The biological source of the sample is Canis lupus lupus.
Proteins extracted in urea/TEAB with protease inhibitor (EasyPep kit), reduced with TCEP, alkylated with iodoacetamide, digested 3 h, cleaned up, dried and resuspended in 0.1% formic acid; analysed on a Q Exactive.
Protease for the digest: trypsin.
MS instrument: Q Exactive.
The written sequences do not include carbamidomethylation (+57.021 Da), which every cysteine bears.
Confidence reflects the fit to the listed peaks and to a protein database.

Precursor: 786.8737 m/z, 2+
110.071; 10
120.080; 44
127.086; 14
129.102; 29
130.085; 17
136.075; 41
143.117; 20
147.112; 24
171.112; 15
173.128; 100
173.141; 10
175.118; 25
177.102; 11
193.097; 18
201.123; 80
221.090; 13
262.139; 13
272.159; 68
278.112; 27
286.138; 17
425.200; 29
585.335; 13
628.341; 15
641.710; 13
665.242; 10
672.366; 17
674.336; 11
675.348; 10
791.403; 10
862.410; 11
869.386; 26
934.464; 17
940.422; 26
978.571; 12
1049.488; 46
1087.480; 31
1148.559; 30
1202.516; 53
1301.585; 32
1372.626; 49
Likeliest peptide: TVAVDFASEDIYDK (99%)
Molecular formula: C70H105N15O26 | Precursor mass error: -1.7 ppm | Intensity explained: 68% | Protein: Very-long-chain 3-oxoacyl-CoA reductase (HSD17B12, A0A8C0MDV5) | Protein positions: 104-117 | Protein's organism: Canis lupus | Measured neutral mass: 1571.733 Da
Fragment assignments: imm(F) at 120.08 | y1-H2O at 129.10 | y1-NH3 at 130.09 | imm(Y) at 136.08 | internal-VA-CO at 143.12 | y1 at 147.11 | internal-VA at 171.11 | a2 at 173.13 | b2 at 201.12 | y2 at 262.14 | b3 at 272.16 | internal-AVD at 286.14 | y3 at 425.20 | y7 at 869.39 | y8 at 940.42 | y9 at 1087.48 | y10 at 1202.52 | y11 at 1301.59 | y12 at 1372.63